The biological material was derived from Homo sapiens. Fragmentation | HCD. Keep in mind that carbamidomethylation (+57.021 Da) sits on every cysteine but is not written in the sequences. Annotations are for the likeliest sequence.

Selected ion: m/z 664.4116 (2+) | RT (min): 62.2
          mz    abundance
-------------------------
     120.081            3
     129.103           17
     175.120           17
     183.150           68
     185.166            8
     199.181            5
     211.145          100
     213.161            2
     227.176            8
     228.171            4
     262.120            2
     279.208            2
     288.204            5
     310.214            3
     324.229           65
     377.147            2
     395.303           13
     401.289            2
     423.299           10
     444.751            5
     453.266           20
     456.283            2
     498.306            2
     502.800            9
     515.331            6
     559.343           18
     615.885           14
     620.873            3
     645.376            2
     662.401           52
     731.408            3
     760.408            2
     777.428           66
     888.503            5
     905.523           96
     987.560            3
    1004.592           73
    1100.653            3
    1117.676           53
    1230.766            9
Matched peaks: 120.08: immonium F, 175.12: y1, 183.15: a2, 185.17: internal LV-CO, 199.18: internal LL-CO, 211.15: b2, 213.16: internal LV, 227.18: internal LL, 228.17: internal VK, 262.12: internal FN, 288.20: y2, 324.23: b3, 377.15: internal DFN, 395.30: a4, 401.29: y3, 423.30: b4, 444.75: y7-NH3²⁺, 453.27: y7²⁺, 456.28: internal LVKD, 498.31: y4-NH3, 502.80: y8²⁺, 515.33: y4, 559.34: y9²⁺, 615.89: y10²⁺, 645.38: y5-NH3, 662.40: y5, 760.41: y6-NH3, 777.43: y6, 888.50: y7-NH3, 905.52: y7, 987.56: y8-NH3, 1004.59: y8, 1100.65: y9-NH3, 1117.68: y9, 1230.77: y10
First choice: PLLVKDFNLLR (prob. 99%)
Modifications: none; Formula: C63H106N16O15; Calculated mass: 1326.8024 Da; Precursor mass error: +4.7 ppm; Explained intensity: 96%; Bonds covered: 10 of 10; Protein: Beta-glucuronidase (GUSB, P08236); Organism: Homo sapiens; Neutral mass: 1326.809 Da